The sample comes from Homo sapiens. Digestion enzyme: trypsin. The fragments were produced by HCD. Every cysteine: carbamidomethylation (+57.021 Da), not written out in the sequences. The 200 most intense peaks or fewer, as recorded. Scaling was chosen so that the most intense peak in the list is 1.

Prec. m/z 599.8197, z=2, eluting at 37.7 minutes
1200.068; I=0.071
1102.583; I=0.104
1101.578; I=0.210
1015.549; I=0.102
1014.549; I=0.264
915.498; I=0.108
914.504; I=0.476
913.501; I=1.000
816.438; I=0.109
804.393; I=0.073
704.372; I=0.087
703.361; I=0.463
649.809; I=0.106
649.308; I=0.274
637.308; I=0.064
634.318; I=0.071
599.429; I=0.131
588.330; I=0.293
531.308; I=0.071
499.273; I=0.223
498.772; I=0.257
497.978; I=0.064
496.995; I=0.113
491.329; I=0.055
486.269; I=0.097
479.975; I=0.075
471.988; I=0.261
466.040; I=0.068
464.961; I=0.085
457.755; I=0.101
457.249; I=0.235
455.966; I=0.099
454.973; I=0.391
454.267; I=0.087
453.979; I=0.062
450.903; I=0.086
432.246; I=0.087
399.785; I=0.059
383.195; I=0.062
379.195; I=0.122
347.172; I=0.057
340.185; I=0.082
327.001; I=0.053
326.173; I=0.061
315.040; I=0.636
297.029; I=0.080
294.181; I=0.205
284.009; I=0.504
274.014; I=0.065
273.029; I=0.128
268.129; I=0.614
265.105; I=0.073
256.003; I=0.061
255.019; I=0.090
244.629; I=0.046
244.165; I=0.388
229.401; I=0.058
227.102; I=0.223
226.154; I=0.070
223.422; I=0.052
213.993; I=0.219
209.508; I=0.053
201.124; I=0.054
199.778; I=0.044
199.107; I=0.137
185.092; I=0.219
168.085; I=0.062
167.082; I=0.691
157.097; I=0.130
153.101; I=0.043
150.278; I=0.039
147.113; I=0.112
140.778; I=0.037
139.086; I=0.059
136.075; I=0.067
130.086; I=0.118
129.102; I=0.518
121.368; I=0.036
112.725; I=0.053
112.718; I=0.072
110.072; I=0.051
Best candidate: PSTPLDGVSTPK
How sure: confident, 99%
PTMs: none | Precursor error: +0.6 ppm | Intensity explained: 55% | Taxon: Homo sapiens | Observed mass: 1197.625 Da | Order not fixed by the main ion series: S9-T10
Peak labels: 147.113 is y1 | 244.165 is y2 | 432.246 is y4 | 531.308 is y5 | 588.330 is y6 | 703.361 is y7 | 816.438 is y8 | 913.501 is y9 | 457.249 is y9 2+ | 1014.549 is y10 | 1101.578 is y11 | 185.092 is b2 | 383.195 is b4 | 129.102 is y1-H2O | 130.086 is y1-NH3 | 226.154 is y2-H2O | 498.772 is y10-H2O 2+ | 167.082 is b2-H2O | 268.129 is b3-H2O | 157.097 is a2 | 199.107 is int TP | 326.173 is int PLD | 168.085 is b2-H2O iso1 | 457.755 is y9 2+ iso1 | 499.273 is y10-H2O 2+ iso1 | 914.504 is y9 iso1 | 1015.549 is y10 iso1 | 1102.583 is y11 iso1